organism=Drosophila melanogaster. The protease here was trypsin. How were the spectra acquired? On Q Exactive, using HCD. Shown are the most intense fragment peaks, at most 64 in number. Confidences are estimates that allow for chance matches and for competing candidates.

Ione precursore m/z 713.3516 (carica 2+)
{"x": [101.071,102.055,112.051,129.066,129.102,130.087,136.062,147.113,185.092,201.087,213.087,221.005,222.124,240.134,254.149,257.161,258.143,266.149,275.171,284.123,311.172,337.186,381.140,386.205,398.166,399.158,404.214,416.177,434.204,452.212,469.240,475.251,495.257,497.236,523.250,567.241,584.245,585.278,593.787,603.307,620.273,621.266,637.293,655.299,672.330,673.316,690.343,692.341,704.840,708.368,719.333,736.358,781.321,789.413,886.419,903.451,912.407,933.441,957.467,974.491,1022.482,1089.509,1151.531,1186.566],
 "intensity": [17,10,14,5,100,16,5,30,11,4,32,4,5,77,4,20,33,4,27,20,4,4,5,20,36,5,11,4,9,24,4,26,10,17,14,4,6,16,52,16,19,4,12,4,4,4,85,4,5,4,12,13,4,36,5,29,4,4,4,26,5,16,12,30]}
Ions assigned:
y1-18: 129.102
y6: 690.343
b2: 240.134
y11^2: 593.787
internal PDAN: 398.166
y7: 789.413
y2-17: 258.143
internal PD: 213.087
y1: 147.113
y11: 1186.566
y8: 903.451
y2: 275.171
y9: 974.491
y4: 475.251
b4: 452.212
internal PDA: 284.123
y3-18: 386.205
y2-18: 257.161
b6-17: 620.273
immonium Q: 101.071
internal PDANV: 497.236
y11-17^2: 585.278
y5: 603.307
y1-17: 130.087
y10: 1089.509
b5: 523.250
b7: 736.358
b6: 637.293
b7-17: 719.333
b11: 1151.531
internal PD-28: 185.092
y3: 404.214
immonium E: 102.055
a5: 495.257
b4-18: 434.204
b2-18: 222.124
b10: 1022.482
precursor-17^2: 704.840
y8-17: 886.419
a7: 708.368
b3: 337.186
y6-18: 672.330
y6-17: 673.316
internal AE: 201.087
b9-18: 933.441
internal SQAE: 416.177
y9-17: 957.467
Peptide: [-17.0265]-QKPDANVSQAEQK [confident]
Mods: cyclisation to pyroglutamate on the N-terminus | Molecular formula: C59H96N18O23 | Calculated monoisotopic mass: 1424.6896 Da | Precursor error: -0.6 ppm | Bond coverage: 11 of 12